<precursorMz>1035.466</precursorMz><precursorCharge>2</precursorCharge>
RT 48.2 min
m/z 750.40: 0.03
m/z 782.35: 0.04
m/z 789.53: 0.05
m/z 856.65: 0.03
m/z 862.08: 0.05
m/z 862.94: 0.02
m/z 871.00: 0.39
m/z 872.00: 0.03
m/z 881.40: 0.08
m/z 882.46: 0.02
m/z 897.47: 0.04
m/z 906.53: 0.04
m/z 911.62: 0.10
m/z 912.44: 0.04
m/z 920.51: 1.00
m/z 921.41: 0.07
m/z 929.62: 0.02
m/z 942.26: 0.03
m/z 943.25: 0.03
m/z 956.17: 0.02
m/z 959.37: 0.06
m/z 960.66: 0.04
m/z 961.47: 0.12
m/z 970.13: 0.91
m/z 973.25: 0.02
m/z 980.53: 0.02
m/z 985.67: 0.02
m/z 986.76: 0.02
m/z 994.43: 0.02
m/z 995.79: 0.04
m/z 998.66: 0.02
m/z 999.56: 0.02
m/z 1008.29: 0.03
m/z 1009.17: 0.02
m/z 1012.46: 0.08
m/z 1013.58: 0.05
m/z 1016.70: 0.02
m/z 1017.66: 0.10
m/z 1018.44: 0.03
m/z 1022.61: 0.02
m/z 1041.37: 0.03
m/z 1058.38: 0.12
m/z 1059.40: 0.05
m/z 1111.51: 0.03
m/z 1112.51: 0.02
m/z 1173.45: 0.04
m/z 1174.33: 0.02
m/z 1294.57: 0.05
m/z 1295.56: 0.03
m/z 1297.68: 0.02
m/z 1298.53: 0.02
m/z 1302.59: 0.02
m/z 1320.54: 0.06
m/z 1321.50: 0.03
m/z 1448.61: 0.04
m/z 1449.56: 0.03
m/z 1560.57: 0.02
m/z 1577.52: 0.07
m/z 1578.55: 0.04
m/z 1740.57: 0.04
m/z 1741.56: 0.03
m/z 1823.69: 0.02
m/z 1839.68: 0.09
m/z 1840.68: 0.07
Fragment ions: 750.40 y_6; 897.47 y_7 +F; 1012.46 y_8 +D; 1111.51 y_9 +V; 959.37 b_9; 1058.38 b_10 +V; 1173.45 b_11 +D; 1320.54 b_12 +F; 1448.61 b_13 +Q; 1577.52 b_14 +E; 1740.57 b_15 +Y; 1839.68 b_16 +V; 994.43 y_8-H2O; 942.26 b_9-NH3; 1041.37 b_10-NH3; 1302.59 b_12-H2O; 1560.57 b_14-NH3; 1013.58 y_8 13C; 1059.40 b_10 13C; 1112.51 y_9 13C; 1174.33 b_11 13C; 1321.50 b_12 13C; 1449.56 b_13 13C; 1578.55 b_14 13C; 1741.56 b_15 13C; 1840.68 b_16 13C
Possible peptides:
1. ELDENGDGEVDFQEYVVL (90%)
Bonds covered: 8 of 17
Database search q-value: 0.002
From protein: Protein S100-A1 (S100A1, P23297)
Taxon: Homo sapiens
Neutral mass: 2068.917 Da
Specificity: one end was not made by the enzyme
Order not shown by the fragments: E1-E9, V17-L18

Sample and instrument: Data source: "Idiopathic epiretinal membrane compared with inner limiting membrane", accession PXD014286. Sample from Homo sapiens. Proteolysis: trypsin. Instrument: Orbitrap Fusion; fragmentation: CID. The fragment scans are low resolution (about ±0.5 m/z).